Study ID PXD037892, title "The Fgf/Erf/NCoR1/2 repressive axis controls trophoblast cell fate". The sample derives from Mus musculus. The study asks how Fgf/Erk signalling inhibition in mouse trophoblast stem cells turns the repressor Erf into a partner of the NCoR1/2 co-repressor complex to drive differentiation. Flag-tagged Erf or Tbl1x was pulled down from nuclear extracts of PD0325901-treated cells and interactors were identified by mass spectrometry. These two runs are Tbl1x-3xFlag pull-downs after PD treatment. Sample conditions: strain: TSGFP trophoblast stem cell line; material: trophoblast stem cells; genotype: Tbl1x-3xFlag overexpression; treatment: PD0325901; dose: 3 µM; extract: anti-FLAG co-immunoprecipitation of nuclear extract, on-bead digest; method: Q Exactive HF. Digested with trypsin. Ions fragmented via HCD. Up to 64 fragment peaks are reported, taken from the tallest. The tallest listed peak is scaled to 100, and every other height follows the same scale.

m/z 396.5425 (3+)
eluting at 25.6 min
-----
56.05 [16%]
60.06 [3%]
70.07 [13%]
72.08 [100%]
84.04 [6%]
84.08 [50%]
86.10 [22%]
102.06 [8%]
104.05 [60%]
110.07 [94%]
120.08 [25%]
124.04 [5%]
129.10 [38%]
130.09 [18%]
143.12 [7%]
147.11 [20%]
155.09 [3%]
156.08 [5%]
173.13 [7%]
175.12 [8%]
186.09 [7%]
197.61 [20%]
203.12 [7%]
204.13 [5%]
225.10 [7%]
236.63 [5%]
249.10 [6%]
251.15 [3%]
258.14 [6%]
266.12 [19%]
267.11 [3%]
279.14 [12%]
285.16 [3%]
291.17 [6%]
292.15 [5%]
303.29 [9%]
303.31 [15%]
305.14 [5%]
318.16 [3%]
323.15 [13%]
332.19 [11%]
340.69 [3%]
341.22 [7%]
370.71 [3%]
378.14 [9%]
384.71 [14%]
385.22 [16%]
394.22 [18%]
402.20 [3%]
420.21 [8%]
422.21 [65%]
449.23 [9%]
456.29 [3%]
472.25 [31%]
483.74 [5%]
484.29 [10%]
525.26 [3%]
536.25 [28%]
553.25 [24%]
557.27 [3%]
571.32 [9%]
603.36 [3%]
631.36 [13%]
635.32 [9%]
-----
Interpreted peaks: y1 +K at 147.11; y2 +G at 204.13; y3 +S at 291.17; y4 +E at 420.21; y5 +H at 557.27; y5^2+ at 279.14; b3 +RVE at 385.22; b4 +V at 484.29; b5 +F at 631.36; b6^2+ +H at 384.71; b7^2+ +E at 449.23; y1-H2O at 129.10; y1-NH3 at 130.09; y4-H2O at 402.20; b2-NH3^2+ at 120.08; b8-H2O^2+ at 483.74; a4 at 456.29; a5 at 603.36; immonium V at 72.08; immonium E-H2O at 84.04; immonium K-NH3 at 84.08; immonium E at 102.06; immonium H at 110.07
Candidate: RVEVFHESGK - 99%
Mods: none; Elemental formula: C52H82N16O16; Calculated mass: 1186.6095 Da; Precursor mass error: -3.2 ppm; Intensity explained: 48%; Cleavages seen: 7 of 9; Neutral mass: 1186.606 Da; Order not fixed by the main ion series: R1-E3